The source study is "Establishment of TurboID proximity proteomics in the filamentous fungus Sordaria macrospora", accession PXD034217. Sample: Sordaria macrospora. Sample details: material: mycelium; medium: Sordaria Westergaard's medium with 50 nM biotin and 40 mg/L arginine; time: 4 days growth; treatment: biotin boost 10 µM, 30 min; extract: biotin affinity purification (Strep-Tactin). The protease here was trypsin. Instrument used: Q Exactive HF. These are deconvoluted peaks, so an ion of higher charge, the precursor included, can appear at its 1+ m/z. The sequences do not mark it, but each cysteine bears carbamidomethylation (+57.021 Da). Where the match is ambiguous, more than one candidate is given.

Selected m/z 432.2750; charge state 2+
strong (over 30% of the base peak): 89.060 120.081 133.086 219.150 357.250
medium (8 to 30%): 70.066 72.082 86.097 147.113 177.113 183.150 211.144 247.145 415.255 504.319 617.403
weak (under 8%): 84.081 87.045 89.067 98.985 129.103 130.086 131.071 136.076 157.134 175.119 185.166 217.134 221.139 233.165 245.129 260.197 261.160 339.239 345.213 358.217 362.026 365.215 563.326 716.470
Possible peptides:
1. FVLFPIK - 99%
Theoretical neutral mass: 862.5317 Da
Mass error: +4.4 ppm
Backbone bonds with an ion: 6 of 6
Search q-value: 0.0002
Protein match: ribonucleoside-diphosphate reductase (SMACR_02161, A0A8S8ZTD3)
Protein positions: 87-93
Residues whose order the peaks leave open: none
Fragment matches: 70.066 is P immonium | 72.082 is V immonium | 84.081 is K-NH3 immonium | 86.097 is L/I immonium | 120.081 is F immonium | 129.103 is y1-H2O | 130.086 is y1-NH3 | 147.113 is y1 | 183.150 is int(PI-CO) | 211.144 is int(PI) | 217.134 is int(FP-CO) | 219.150 is a2 | 233.165 is int(LF-CO) | 245.129 is int(FP) | 247.145 is b2 | 260.197 is y2 | 261.160 is int(LF) | 339.239 is y3-H2O | 357.250 is y3 | 504.319 is y4 | 617.403 is y5 | 716.470 is y6